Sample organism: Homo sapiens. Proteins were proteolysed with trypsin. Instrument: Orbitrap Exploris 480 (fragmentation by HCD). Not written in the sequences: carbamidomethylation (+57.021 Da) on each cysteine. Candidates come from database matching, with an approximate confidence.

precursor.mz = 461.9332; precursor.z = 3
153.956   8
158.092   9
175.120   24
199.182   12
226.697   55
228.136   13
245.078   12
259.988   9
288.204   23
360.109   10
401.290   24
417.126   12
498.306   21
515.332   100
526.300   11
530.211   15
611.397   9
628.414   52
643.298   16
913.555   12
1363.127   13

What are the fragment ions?
y1 +R at 175.120; y2 +I at 288.204; y3 +L at 401.290; y4 +N at 515.332; y5 +L at 628.414; y8 +DGL at 913.555; b6 at 643.298; y1-17 at 158.092; y4-17 at 498.306; y5-17 at 611.397; a2 at 199.182; int LN at 228.136; int DE at 245.078; int DEDG at 417.126

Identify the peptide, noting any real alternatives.
IIDEDGLLNLIR
Probability: 99%
Other possibilities: none in contention

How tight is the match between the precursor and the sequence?
That is an error of +0.6 ppm, since the calculated m/z is 461.9329.

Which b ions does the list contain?
b6.

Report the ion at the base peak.
The ion y4 accounts for m/z 515.332: the last 4 residues (NLIR), charge 1+.